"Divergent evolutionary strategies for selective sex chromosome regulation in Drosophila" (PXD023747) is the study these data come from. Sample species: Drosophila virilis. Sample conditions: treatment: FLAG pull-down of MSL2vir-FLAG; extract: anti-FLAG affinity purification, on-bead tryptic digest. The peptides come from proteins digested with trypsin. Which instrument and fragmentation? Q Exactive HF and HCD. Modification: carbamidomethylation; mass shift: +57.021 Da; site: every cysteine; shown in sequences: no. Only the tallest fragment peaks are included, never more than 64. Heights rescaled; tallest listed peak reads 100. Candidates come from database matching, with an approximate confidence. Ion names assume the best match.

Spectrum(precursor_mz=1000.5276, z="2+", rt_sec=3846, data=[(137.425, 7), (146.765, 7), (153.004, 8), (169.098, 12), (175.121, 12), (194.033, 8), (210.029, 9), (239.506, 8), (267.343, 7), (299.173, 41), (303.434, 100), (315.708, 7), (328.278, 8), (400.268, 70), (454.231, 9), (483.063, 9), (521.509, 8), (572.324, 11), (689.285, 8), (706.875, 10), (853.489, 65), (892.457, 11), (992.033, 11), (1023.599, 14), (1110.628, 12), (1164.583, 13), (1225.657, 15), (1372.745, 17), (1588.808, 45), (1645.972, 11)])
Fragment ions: internal-PA (169.098), y1 (175.121), b3 (299.173), y3 (400.268), internal-PAIGD (454.231), y5 (572.324), y8 (853.489), y10 (1023.599), y11 (1110.628), y12 (1225.657), y13 (1372.745), y15 (1588.808)
Peptide call: ALNISEFDSGLPAIGDPKR
Confidence: very strong
Modified residues: none
Formula: C88H142N24O29
Calculated mass: 1999.0375 Da
Intensity explained: 56%
Bond coverage: 10 of 18
Protein match: ATP-dependent RNA helicase (Dvir\GJ19298, B4M1G4)
Protein positions: 892-910
Species: Drosophila virilis
Observed mass: 1999.041 Da